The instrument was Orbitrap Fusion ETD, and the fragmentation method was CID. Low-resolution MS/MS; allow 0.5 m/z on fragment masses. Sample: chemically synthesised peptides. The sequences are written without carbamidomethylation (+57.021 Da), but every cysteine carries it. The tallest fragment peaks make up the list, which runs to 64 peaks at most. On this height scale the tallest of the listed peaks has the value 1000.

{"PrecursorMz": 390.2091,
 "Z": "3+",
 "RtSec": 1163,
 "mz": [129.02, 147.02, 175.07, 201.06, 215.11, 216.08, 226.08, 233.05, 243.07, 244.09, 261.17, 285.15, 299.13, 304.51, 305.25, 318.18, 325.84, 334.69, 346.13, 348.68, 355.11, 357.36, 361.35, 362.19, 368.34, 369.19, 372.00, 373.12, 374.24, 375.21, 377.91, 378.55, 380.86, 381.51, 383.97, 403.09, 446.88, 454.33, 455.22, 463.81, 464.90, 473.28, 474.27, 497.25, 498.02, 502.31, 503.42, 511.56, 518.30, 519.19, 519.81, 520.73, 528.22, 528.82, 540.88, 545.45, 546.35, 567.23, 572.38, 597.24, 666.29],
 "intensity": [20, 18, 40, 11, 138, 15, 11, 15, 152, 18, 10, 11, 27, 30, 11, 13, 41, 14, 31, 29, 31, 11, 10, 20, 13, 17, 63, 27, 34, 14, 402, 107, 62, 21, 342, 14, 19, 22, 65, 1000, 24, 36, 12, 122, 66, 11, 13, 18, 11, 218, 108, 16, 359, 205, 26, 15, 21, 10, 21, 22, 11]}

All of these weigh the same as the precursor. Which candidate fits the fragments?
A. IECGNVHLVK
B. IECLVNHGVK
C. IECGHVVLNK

Option: C; peptide: IECGHVVLNK.

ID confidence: 99%
Fragment matches:
215.11	a_2
243.07	b_2
299.13	b_5++
348.68	b_6++
355.11	y_6++
374.24	y_3
383.97	y_7++
463.81	y_8++
473.28	y_4
474.27	y_4 M+1
519.19	y_9-H2O++
528.22	y_9++
572.38	y_5
597.24	b_5